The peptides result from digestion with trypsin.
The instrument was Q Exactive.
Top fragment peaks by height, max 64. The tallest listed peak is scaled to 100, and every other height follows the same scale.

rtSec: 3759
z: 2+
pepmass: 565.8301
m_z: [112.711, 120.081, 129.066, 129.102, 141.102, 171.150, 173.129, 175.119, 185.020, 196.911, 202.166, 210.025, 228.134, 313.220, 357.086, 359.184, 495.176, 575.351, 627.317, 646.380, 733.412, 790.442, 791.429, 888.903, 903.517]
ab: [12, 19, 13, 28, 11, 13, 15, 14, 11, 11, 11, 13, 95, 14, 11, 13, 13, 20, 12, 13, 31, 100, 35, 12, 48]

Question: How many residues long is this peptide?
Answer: The peptide has 12 residues.

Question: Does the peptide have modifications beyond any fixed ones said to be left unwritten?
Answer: No, none.

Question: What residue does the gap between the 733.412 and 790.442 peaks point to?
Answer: Between the peaks lies a gap of 57.030, matching glycine (G), for which the residue mass is 57.021.

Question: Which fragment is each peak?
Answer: 129.066 b2+ | 175.119 y1+ | 228.134 b3+ | 575.351 y5+ | 646.380 y6+ | 733.412 y7+ | 790.442 y8+ | 903.517 y9+

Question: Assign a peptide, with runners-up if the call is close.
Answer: AGVLGSAVTISR
Probability correct: 0.99

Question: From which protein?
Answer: Large ribosomal subunit protein eL22 (LOC112283676, A9T7T4, Physcomitrium patens), residues 55 to 66.